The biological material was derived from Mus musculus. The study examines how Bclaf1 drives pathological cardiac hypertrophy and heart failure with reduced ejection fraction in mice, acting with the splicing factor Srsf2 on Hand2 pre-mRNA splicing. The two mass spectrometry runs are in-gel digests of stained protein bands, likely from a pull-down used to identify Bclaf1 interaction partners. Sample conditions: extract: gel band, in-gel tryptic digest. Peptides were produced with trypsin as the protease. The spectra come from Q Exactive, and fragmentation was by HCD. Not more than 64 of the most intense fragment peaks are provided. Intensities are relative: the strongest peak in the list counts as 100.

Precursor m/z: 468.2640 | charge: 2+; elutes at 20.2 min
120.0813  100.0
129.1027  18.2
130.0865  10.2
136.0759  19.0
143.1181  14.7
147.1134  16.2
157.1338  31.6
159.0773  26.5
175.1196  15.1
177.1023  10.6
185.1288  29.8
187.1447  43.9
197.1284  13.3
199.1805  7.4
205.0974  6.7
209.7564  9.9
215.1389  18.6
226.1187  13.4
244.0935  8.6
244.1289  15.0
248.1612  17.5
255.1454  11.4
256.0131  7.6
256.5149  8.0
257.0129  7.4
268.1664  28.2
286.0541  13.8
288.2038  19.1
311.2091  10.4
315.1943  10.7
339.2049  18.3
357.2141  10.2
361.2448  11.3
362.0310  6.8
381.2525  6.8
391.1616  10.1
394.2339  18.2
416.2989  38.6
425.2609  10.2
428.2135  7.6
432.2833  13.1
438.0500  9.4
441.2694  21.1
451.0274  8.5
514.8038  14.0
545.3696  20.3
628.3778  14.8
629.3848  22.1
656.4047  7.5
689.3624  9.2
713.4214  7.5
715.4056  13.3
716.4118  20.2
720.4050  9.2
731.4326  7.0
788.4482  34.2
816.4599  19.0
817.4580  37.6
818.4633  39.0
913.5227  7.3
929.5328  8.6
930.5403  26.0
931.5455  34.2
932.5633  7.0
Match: FGE[Carbamidomethyl]LALTK
How sure: moderate
Runners-up: [Carbamidomethyl]-FGELALTK - very low
From protein: Trifunctional enzyme subunit alpha, mitochondrial (Hadha, Q8BMS1)
Residues: 327-334
Measured neutral mass: 934.513 Da
Ions assigned (top candidate):
| m/z | ion |
|---|---|
| 120.0813 | F immonium |
| 129.1027 | y1-H2O+ |
| 130.0865 | y1-NH3+ |
| 147.1134 | y1+ |
| 177.1023 | a2+ |
| 205.0974 | b2+ |
| 248.1612 | y2+ |
| 357.2141 | y6-H2O++ |
| 361.2448 | y3+ |
| 391.1616 | b3+ |
| 428.2135 | internal GE[Carbamidomethyl]LA |
| 432.2833 | y4+ |
| 545.3696 | y5+ |
| 713.4214 | y6-H2O+ |
| 731.4326 | y6+ |
| 788.4482 | y7+ |